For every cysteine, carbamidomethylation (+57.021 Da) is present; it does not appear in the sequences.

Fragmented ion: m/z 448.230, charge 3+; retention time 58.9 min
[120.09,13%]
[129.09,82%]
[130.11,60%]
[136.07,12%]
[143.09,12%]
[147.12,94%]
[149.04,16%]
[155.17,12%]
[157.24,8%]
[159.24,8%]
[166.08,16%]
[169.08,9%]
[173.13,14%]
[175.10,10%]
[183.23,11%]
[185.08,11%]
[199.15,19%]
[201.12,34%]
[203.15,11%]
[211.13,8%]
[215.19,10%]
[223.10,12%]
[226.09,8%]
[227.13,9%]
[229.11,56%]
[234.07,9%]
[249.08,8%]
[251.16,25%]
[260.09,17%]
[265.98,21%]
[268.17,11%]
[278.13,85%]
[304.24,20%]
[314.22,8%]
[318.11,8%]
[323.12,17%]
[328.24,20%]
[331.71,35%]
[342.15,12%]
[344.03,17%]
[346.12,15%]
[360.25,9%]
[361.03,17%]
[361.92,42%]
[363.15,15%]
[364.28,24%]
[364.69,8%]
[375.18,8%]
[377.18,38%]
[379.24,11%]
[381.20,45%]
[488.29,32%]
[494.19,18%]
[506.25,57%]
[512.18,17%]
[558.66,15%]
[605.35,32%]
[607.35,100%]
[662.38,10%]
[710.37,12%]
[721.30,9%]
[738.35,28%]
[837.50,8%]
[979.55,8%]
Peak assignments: 147.12 (y1); 278.13 (y2); 377.18 (y3); 506.25 (y4); 605.35 (y5); 979.55 (y8); 227.13 (b2); 364.28 (b3); 607.35 (b5); 304.24 (b5^2); 738.35 (b6); 837.50 (b7); 129.09 (y1-H2O); 260.09 (y2-H2O); 488.29 (y4-H2O); 199.15 (a2)
Candidate sequences:
  LIHQDMVEVMK (99%)
Modifications: none
Molecular formula: C58H99N15O17S2
Monoisotopic mass: 1341.6785 Da
Explained intensity: 45%
Backbone bonds with an ion: 8 of 10
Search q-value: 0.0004
Observed mass: 1341.668 Da

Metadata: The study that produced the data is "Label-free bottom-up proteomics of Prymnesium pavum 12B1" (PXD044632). The sample was sourced from Prymnesium parvum. Sample conditions: strain: 12B1; material: lyophilized cell pellet; extract: tryptic peptides (urea/SDS lysate). The peptides come from proteins digested with trypsin. Instrument: Orbitrap Fusion (fragmentation by HCD). Fragment tolerance: 0.5 m/z.